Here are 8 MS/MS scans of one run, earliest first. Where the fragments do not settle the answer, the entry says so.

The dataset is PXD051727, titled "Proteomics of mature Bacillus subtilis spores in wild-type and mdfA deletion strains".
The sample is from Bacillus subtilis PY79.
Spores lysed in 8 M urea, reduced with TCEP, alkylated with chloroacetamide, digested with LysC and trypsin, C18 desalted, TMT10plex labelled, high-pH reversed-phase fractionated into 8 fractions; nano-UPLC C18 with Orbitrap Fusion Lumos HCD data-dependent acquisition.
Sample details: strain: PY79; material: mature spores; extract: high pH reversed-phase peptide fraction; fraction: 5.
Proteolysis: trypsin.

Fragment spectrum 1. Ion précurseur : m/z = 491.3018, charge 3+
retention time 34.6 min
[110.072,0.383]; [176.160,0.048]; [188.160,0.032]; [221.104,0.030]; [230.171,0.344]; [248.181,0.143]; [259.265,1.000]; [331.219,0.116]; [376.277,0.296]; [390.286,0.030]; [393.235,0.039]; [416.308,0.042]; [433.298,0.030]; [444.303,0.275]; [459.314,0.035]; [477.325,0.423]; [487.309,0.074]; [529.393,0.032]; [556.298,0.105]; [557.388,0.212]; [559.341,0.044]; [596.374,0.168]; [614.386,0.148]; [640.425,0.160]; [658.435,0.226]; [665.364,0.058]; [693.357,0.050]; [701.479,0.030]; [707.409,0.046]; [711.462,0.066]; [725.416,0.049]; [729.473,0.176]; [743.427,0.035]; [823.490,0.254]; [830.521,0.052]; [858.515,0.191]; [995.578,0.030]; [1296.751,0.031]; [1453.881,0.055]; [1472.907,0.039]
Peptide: [+229.1629]-TIITAEHTK[+229.1629]
Match probability: 99%
Elemental formula: C60[13C]8H116N14[15N]2O19; Precursor error: +1.6 ppm; Source protein: 8-amino-7-oxononanoate synthase 1 (kbl, O31777); Species: Bacillus subtilis
What each peak is: 477.325 y2, 110.072 H immonium, 230.171 intact tag, 376.277 y1, 444.303 b2, 658.435 b4, 557.388 b3, 858.515 b6, 729.473 b5, 596.374 y3-H2O, 640.425 b4-H2O, 614.386 y3, 331.219 b1, 711.462 b5-H2O, 830.521 a6, 725.416 y4-H2O, 416.308 a2, 459.314 y2-H2O, 743.427 y4, 529.393 a3, 701.479 a5, 995.578 b7

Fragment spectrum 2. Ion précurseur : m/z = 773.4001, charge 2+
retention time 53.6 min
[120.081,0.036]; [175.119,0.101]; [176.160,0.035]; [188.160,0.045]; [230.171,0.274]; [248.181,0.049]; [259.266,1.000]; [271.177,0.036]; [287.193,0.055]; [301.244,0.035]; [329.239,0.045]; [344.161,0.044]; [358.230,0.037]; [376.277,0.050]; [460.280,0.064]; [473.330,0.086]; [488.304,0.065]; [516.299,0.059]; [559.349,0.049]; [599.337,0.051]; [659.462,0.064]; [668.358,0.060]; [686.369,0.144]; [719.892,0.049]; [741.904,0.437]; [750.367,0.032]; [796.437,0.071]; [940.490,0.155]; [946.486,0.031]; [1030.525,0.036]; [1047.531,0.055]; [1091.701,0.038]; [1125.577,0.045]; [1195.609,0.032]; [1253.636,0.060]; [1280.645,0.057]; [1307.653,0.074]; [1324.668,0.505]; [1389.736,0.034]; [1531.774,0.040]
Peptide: [+229.1629]-GAGTM[+15.9949]SPYTFLR
Match probability: 90%
Elemental formula: C66[13C]4H109N16[15N]O20S; Precursor error: -0.2 ppm; Source protein: Glycine--tRNA ligase alpha subunit (glyQ, P54380); Species: Bacillus subtilis
What each peak is: 230.171 intact tag, 686.369 b6-CH4SO, 175.119 y1, 796.437 y6, 488.304 a4, 516.299 b4, 1047.531 b9-CH4SO, 287.193 b1, 599.337 b5-CH4SO, 358.230 b2, 120.081 F immonium, 271.177 y2-NH3, 1195.609 y11-CH4SO, 750.367 b6, 946.486 b8-CH4SO

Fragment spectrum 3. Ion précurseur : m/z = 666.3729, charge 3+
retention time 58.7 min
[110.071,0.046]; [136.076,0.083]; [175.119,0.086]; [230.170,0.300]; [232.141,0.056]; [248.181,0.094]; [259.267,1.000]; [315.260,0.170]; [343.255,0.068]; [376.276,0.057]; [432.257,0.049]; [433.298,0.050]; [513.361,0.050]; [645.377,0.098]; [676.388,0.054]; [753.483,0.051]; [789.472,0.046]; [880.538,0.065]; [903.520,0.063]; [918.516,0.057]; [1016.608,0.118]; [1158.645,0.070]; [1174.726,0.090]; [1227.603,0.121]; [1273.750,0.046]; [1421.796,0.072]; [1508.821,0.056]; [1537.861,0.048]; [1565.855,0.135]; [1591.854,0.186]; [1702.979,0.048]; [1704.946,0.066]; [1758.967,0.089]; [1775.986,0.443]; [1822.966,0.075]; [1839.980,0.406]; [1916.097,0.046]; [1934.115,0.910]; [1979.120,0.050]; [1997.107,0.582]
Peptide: [+229.1629]-LGITRPAYTAYELGSR
Match probability: 90%
Elemental formula: C87[13C]4H146N23[15N]O26; Precursor error: +1.2 ppm; Source protein: Uncharacterized HTH-type transcriptional regulator YqaE (yqaE, P45902); Species: Bacillus subtilis
What each peak is: 1997.107 parent, 230.170 intact tag, 315.260 a1, 1565.855 b12, 1227.603 y11, 175.119 y1, 136.076 Y immonium, 343.255 b1, 753.483 b5-NH3, 513.361 b3, 432.257 y4, 1537.861 a12, 1273.750 b10

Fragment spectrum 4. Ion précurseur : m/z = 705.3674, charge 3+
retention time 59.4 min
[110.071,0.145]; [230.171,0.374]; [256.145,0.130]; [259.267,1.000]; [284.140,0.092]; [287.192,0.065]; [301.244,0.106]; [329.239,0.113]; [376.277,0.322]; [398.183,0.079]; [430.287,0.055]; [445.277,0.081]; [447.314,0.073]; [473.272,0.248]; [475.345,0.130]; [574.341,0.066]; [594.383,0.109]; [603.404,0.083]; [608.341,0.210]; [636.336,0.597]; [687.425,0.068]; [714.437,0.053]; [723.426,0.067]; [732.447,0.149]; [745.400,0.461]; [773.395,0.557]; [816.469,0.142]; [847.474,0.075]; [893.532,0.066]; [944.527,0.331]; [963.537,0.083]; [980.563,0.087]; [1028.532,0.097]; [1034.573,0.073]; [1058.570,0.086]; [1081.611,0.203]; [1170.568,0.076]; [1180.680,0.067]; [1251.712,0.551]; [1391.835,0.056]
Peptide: [+229.1629]-GWYHPWNPDEQVK[+229.1629]
Match probability: 99%
Elemental formula: C94[13C]8H142N22[15N]2O25; Precursor error: +0.8 ppm; Source protein: Spore coat protein F-like protein YraD (yraD, O06010); Species: Bacillus subtilis
What each peak is: 636.336 b3, 773.395 b4, 745.400 a4, 230.171 intact tag, 944.527 y6, 376.277 y1, 473.272 b2, 608.341 a3, 732.447 y4, 110.071 H immonium, 256.145 int PW-CO, 475.345 y2, 284.140 int PW, 1058.570 y7, 603.404 y3, 445.277 a2, 398.183 int YHP, 1170.568 b7, 847.474 y5, 287.192 b1, 714.437 y4-H2O
Further peaks fit a co-eluting peptide: [+229.1629]-VTSGLEFAK[+229.1629] [z=2] - 430.287 b2, 447.314 y2, 574.341 b4, 594.383 y3, 687.425 b5, 723.426 y4, 816.469 b6, 893.532 y6, 963.537 b7, 980.563 y7, 1034.573 b8, 1081.611 y8

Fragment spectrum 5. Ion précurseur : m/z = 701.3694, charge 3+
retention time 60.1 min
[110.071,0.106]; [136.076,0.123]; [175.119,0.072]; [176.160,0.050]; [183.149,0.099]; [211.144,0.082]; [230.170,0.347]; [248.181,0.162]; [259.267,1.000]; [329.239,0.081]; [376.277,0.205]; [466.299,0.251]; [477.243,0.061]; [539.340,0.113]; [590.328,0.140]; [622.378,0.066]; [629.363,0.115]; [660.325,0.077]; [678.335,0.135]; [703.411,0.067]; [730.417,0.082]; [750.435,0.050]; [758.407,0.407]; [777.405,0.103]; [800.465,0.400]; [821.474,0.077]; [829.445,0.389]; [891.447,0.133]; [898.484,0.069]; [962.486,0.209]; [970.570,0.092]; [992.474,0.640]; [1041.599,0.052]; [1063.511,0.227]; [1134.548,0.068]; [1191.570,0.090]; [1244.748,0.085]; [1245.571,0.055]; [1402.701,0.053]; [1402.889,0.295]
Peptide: [+229.1629]-M[+15.9949]EATVNAAALAQM[+15.9949]YK[+229.1629]
Match probability: 90%
Elemental formula: C85[13C]8H154N20[15N]2O28S2; Precursor error: -4.3 ppm; Source protein: Probable phosphate butyryltransferase (yqiS, P54530); Species: Bacillus subtilis
What each peak is: 230.170 intact tag, 962.486 b7, 376.277 y1, 678.335 b4, 891.447 b6, 136.076 Y immonium, 539.340 y2, 777.405 b5, 821.474 y5-CH4SO, 660.325 b4-H2O, 898.484 b7-CH4SO, 622.378 y3-CH4SO, 750.435 y4-CH4SO

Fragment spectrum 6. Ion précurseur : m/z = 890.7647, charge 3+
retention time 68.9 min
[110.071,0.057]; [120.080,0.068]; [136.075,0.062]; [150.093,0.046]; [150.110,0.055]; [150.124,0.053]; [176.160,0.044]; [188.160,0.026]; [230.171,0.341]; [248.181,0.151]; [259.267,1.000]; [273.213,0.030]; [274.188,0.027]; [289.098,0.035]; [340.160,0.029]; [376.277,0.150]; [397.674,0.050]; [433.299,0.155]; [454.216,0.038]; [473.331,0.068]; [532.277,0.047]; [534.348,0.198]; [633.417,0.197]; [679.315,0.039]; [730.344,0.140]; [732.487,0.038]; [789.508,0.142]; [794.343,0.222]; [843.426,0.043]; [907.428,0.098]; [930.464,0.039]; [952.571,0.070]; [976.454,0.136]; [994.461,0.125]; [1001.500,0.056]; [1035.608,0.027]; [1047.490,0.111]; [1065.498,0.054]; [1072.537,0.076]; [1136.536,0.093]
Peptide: [+229.1629]-AC[+57.0215]AM[+15.9949]DISAAC[+57.0215]AGFM[+15.9949]YGVVTGK[+229.1629]
Match probability: 99%
Elemental formula: C108[13C]8H186N26[15N]2O35S4; Precursor error: -0.2 ppm; Source protein: Beta-ketoacyl-[acyl-carrier-protein] synthase III 1 (fabHA, O34746); Species: Bacillus subtilis
What each peak is: 230.171 intact tag, 794.343 b5, 534.348 y3, 633.417 y4, 433.299 y2, 376.277 y1, 789.508 y6, 730.344 b5-CH4SO, 976.454 b7-H2O, 994.461 b7, 1047.490 b8-H2O, 907.428 b6, 1136.536 b9, 1072.537 b9-CH4SO, 952.571 y7, 120.080 F immonium, 136.075 Y immonium, 1001.500 b8-CH4SO, 1065.498 b8, 532.277 b3, 843.426 b6-CH4SO, 679.315 b4, 930.464 y16-NH3^2, 732.487 y5, 289.098 int C[+57.0215]AG, 273.213 a1, 1035.608 y8-CH4SO

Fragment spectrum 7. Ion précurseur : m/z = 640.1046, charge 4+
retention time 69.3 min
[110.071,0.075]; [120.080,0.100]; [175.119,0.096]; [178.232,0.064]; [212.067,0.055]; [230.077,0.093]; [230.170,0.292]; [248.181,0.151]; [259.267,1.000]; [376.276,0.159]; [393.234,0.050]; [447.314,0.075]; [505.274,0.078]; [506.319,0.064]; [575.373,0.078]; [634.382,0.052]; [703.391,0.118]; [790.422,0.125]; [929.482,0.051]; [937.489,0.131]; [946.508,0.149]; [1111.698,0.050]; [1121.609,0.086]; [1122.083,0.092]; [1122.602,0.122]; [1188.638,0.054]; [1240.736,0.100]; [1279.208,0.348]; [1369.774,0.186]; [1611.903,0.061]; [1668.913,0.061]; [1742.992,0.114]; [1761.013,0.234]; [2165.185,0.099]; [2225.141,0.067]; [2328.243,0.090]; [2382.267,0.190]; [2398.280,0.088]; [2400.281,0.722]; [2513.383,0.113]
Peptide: [+229.1629]-YLFTK[+229.1629]EELEGLRDQTTR
Match probability: 99%
Elemental formula: C108[13C]8H187N27[15N]2O35; Precursor error: -2.4 ppm; Source protein: 33 kDa chaperonin (hslO, P37565); Species: Bacillus subtilis
What each peak is: 1279.208 parent^2, 230.170 intact tag, 1369.774 b7, 946.508 y8, 120.080 F immonium, 1240.736 b6, 2165.185 y16, 175.119 y1, 505.274 y4, 506.319 b2, 1611.903 b9, 1668.913 b10, 1188.638 y10, 929.482 y8-NH3, 1111.698 b5, 393.234 b1

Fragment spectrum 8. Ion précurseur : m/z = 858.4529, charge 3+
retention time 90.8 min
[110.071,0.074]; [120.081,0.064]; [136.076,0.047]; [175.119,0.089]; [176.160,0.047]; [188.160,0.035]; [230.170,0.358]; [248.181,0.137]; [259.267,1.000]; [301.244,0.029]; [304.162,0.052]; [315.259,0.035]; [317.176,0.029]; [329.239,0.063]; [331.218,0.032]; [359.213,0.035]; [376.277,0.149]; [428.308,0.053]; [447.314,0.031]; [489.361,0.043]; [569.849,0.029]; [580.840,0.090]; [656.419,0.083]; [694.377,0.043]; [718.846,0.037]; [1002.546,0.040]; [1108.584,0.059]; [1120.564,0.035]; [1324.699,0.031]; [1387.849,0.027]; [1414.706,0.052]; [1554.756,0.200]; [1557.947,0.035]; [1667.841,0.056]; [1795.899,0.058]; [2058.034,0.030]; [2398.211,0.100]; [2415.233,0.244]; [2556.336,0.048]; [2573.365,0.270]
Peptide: [+229.1629]-YFGDGMVIDK[+229.1629]EIGLEWSR
Match probability: 60%
What each peak is: 230.170 intact tag, 175.119 y1, 120.081 F immonium, 136.076 Y immonium